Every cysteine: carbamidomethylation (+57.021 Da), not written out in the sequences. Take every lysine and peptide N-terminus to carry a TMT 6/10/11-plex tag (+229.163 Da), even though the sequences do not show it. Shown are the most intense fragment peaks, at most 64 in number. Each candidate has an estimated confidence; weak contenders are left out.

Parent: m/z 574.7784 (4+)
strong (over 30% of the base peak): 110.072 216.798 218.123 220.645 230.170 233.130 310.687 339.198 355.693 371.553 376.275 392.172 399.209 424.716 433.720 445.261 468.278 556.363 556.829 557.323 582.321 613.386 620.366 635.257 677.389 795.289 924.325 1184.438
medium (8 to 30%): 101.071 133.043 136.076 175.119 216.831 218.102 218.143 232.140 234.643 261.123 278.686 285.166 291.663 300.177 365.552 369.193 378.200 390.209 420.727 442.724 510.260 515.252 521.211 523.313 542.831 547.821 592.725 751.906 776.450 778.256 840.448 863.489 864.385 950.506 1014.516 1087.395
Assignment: THTGEKPYECNECGR
P(correct): 99%
Mods: only the fixed ones
Formula: C89[13C]8H152N26[15N]2O32S2
Monoisotopic mass: 2295.0778 Da
Precursor mass error: +2.9 ppm
Order not fixed by the main ion series: T1-H2, G4-E5
Peaks accounted for: 175.119 [y1] | 232.140 [y2] | 392.172 [y3] | 521.211 [y4] | 635.257 [y5] | 795.289 [y6] | 924.325 [y7] | 1087.395 [y8] | 1184.438 [y9] | 592.725 [y9++] | 864.385 [y12++] | 468.278 [b2] | 234.643 [b2++] | 285.166 [b3++] | 378.200 [b5++] | 556.829 [b6++] | 371.553 [b6+++] | 778.256 [y6-NH3] | 369.193 [b5-H2O++] | 547.821 [b6-H2O++] | 110.072 [imm H] | 133.043 [imm C(cam)] | 136.076 [imm Y] | 230.170 [cleaved tag]

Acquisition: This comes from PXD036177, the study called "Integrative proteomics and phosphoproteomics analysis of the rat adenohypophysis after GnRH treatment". The sample under study is from Rattus norvegicus. Experimental condition: material: adenohypophysis; multiplexed conditions: negative control and GnRH (gonadorelin) treated. The protease here was trypsin. Acquisition details: instrument Q Exactive HF, fragmentation HCD.